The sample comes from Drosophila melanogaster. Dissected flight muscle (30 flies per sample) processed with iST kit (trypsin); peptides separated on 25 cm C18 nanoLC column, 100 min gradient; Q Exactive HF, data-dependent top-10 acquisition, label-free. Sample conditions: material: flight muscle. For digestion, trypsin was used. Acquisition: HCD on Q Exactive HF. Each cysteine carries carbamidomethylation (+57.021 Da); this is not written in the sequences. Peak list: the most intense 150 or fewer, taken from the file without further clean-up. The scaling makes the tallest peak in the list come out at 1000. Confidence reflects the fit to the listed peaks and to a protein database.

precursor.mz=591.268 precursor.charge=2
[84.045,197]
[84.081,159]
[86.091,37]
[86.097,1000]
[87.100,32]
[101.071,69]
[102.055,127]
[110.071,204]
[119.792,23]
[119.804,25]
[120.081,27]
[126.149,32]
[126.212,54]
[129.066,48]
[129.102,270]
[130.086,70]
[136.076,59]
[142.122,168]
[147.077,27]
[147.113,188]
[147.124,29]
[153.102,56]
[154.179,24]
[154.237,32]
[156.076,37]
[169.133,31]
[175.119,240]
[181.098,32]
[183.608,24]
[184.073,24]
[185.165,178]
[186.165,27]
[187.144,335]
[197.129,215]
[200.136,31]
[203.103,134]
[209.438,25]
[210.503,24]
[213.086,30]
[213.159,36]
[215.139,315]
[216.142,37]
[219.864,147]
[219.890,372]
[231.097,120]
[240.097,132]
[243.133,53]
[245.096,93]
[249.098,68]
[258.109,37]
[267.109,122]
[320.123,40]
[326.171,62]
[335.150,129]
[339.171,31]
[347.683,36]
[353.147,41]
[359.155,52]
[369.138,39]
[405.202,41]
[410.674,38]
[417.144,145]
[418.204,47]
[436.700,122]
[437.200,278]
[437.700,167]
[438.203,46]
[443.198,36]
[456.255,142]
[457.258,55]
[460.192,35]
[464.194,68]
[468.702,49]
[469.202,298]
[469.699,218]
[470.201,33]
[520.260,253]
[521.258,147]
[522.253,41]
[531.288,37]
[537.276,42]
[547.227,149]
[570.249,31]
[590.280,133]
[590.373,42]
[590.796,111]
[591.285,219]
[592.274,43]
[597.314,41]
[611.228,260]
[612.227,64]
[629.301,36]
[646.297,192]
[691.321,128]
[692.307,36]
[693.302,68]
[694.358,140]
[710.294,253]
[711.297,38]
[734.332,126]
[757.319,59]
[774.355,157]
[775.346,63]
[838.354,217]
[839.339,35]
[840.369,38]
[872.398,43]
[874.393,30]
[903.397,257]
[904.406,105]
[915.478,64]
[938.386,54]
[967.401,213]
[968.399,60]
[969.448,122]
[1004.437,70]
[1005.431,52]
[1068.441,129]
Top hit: ITEQVM(ox)ECR, 99%
Elemental formula: C46H80N14O18S2
Calculated monoisotopic mass: 1180.5216 Da
Matched intensity: 40%
Bonds covered: 8 of 8
Fragment annotation: 84.045 = immonium E-H2O | 86.097 = immonium L/I | 87.100 = immonium L/I M+1 | 101.071 = immonium Q | 102.055 = immonium E | 175.119 = y1 | 187.144 = a2 | 197.129 = b2-H2O | 215.139 = b2 | 216.142 = b2 M+1 | 326.171 = b3-H2O | 335.150 = y2 | 359.155 = internal-TEQ | 410.674 = y6-H2O++ | 464.194 = y3 | 547.227 = y4-CH4SO | 611.228 = y4 | 612.227 = y4 M+1 | 646.297 = y5-CH4SO | 710.294 = y5 | 711.297 = y5 M+1 | 774.355 = y6-CH4SO | 838.354 = y6 | 903.397 = y7-CH4SO | 904.406 = y7-CH4SO M+1 | 967.401 = y7 | 968.399 = y7 M+1 | 1068.441 = y8